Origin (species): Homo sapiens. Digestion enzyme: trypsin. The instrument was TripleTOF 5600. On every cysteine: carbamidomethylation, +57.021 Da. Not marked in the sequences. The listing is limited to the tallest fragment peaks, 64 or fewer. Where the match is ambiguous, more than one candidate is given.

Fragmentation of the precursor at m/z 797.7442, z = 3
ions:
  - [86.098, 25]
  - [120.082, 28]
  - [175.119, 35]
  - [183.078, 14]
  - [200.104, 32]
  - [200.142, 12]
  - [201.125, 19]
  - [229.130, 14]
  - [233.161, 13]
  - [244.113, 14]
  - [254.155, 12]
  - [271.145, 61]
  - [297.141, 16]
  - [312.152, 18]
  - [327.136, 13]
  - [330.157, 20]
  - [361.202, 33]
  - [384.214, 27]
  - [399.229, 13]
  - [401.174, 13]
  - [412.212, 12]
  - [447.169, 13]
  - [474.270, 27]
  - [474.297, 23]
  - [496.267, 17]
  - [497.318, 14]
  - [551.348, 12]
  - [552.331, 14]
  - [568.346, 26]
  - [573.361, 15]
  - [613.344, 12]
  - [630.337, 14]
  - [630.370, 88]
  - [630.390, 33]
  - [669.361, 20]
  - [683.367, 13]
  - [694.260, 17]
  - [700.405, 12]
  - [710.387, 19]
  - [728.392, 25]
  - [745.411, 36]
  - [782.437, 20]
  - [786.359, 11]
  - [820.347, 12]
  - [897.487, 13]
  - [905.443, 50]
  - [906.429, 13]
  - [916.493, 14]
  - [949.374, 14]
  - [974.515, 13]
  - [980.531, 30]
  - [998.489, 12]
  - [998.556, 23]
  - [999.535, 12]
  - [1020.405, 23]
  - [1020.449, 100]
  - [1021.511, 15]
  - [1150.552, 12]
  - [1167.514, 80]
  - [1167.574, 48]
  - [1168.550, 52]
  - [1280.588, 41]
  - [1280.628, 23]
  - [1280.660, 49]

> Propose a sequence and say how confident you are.
AQALLADVDTLLFDCDGVLWR
Est. probability: 0.99

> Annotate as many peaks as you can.
Imm-L/I at 86.098; Imm-F at 120.082; y1 at 175.119; b2-NH3 at 183.078; b2 at 200.104; y3-NH3(2+) at 229.130; b3 at 271.145; y2 at 361.202; LADV internal at 399.229; b5 at 497.318; b6 at 568.346; y4 at 573.361; y5-NH3 at 613.344; y5 at 630.370; b7 at 683.367; y6-NH3 at 728.392; y6 at 745.411; b8 at 782.437; b9 at 897.487; y7 at 905.443; b10-H2O at 980.531; y8 at 1020.449; y9 at 1167.514; y10 at 1280.628

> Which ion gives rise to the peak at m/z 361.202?
mz=361.202; ion=y2; description=the last 2 residues (WR), charge 1+

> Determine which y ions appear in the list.
y1, y2, y4, y5, y6, y7, y8, y9 and y10.

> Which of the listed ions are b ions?
b2, b3, b5, b6, b7, b8 and b9.

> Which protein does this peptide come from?
Glycerol-3-phosphate phosphatase (PGP, A6NDG6), residues 21 to 41.